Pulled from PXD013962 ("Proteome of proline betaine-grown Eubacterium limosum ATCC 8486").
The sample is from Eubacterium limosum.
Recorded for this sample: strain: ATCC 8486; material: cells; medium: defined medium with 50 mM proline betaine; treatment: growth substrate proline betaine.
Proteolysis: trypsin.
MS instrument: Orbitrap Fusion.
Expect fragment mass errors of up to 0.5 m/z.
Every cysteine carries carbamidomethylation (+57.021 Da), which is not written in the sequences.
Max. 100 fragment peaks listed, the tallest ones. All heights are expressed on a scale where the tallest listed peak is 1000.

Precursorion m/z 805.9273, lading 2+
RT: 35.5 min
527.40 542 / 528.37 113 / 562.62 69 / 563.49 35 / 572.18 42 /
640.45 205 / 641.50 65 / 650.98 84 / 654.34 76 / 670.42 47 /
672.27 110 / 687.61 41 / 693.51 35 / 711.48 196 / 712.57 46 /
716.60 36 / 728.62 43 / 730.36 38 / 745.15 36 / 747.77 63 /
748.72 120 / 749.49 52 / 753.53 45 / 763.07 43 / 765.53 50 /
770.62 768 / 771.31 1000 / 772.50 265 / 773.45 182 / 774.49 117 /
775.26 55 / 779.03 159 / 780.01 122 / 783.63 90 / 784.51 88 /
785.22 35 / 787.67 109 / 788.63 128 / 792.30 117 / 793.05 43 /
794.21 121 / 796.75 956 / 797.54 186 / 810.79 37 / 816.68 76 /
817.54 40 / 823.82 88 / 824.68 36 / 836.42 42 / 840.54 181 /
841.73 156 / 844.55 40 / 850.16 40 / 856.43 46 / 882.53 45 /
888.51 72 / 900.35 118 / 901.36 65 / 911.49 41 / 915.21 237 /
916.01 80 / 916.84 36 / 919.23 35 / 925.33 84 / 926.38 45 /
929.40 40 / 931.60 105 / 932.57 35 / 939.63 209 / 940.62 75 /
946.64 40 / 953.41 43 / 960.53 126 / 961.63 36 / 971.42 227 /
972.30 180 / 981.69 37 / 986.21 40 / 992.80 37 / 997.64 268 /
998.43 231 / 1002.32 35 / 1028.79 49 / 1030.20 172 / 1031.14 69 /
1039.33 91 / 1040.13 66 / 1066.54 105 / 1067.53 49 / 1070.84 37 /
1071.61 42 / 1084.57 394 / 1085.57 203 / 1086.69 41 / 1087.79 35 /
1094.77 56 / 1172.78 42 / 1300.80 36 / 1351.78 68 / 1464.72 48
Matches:
1. FYETMVEALPGIIK (99%)
Elemental formula: C76H119N15O21S | Monoisotopic mass: 1609.8426 Da | Intensity explained: 48% | Bond coverage: 8 of 13 | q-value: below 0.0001 | Neutral mass: 1609.840 Da | Order taken from the database: F1-Y2, E3-M5, P10-I12
Labelled peaks:
y5	527.40
y6	640.45
y7	711.48
y8	840.54
y9	939.63
y12	1300.80
y12(2+)	650.98
b5	672.27
b6	771.31
b7	900.35
b8	971.42
b9	1084.57
b12	1351.78
b13	1464.72
y7-H2O	693.51
b5-H2O	654.34
b8-H2O	953.41
b9-H2O	1066.54
p-H2O(2+)	796.75
y5 isotope	528.37
y6 isotope	641.50
y7 isotope	712.57
b6 isotope	772.50
b7 isotope	901.36
y9 isotope	940.62
b8 isotope	972.30
b9-H2O isotope	1067.53
b9 isotope	1085.57